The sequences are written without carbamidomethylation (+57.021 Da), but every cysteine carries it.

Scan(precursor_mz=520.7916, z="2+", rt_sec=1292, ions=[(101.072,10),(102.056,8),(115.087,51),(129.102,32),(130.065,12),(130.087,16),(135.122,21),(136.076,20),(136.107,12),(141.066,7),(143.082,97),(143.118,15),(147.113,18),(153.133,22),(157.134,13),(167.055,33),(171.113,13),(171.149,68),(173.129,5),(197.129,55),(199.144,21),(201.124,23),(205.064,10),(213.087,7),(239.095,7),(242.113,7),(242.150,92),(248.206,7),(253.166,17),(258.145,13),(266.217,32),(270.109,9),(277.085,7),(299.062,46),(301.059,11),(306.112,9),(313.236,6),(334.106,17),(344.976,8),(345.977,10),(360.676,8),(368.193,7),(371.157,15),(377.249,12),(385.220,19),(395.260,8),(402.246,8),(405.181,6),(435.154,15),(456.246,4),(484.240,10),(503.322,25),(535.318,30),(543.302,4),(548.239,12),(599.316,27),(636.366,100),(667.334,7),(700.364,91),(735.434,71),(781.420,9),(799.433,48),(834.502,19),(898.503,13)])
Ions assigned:
- 153.133: y_1+ +K(+6.02)
- 266.217: y_2+ +L
- 395.260: y_3+ +E
- 599.316: y_5+ +GM(+15.99)
- 700.364: y_6+ +T
- 799.433: y_7+ +V
- 898.503: y_8+ +V
- 143.082: b_2+ +AA
- 242.150: b_3+ +V
- 135.122: y_1-H2O+
- 136.107: y_1-NH3+
- 248.206: y_2-H2O+
- 377.249: y_3-H2O+
- 535.318: y_5-CH4SO+
- 636.366: y_6-CH4SO+
- 735.434: y_7-CH4SO+
- 781.420: y_7-H2O+
- 834.502: y_8-CH4SO+
- 115.087: a_2+
- 258.145: internal-VTG
- 306.112: internal-TGM(+15.99)
- 334.106: internal-GM(+15.99)E
- 405.181: internal-VTGM(+15.99)
- 435.154: internal-TGM(+15.99)E
- 102.056: immonium E
Candidate peptides:
* AAVVTGM(+15.99)ELK(+6.02) (0.99)
Mods: oxidation on M7 and a heavy SILAC label on K10
Chemical formula: C38[13C]6H79N11O15S
Monoisotopic mass: 1039.5679 Da
Mass error: +0.7 ppm
Matched intensity: 57%
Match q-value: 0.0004
Protein match: Potassium-transporting ATPase alpha chain 2 (Atp12a, Q9Z1W8)
Protein positions: 673-682
Species: Mus musculus
Precursor neutral mass: 1039.569 Da
Order not shown by the fragments: G6-M7

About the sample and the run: Sample origin: Mus musculus. Recorded for this sample: treatment: germ-free. Proteins were subjected to digestion with trypsin. The peptide ions were fragmented by HCD.